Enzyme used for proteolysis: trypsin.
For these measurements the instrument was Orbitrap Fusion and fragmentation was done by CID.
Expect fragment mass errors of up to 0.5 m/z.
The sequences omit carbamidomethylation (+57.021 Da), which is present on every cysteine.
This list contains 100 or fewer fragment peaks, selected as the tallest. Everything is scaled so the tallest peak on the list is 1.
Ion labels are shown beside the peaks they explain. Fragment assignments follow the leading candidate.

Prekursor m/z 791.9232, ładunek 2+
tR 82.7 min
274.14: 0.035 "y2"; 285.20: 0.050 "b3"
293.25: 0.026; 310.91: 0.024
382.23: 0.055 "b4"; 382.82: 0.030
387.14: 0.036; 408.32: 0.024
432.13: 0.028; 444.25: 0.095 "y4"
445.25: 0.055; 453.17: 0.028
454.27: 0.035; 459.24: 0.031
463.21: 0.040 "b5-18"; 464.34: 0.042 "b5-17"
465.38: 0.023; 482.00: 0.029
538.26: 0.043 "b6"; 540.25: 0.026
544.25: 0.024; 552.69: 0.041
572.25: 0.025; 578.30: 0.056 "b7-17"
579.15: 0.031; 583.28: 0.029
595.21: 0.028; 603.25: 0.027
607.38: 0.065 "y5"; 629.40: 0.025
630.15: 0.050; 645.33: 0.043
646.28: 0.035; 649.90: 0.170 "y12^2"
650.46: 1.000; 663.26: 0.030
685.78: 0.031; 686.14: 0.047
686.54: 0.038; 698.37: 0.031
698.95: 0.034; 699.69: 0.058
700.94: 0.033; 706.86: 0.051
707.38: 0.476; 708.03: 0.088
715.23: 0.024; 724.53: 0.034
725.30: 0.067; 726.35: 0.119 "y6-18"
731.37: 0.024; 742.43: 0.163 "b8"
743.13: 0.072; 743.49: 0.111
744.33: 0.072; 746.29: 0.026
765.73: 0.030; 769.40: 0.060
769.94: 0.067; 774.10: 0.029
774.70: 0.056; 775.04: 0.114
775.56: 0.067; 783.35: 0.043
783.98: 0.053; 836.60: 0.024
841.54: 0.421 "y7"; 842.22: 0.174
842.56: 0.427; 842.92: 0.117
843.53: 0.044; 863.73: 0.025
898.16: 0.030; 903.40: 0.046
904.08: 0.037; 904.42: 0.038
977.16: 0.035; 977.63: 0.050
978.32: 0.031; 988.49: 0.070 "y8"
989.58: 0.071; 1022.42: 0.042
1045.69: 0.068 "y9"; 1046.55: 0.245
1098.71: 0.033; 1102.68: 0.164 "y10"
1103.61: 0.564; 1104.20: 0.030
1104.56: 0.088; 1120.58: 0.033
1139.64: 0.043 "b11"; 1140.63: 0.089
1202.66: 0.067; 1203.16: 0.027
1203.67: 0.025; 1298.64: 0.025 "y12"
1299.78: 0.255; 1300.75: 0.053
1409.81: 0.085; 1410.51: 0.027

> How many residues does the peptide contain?
15 residues in total.

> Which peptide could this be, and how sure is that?
GINPVGGFPHYGLVR - firm, 99%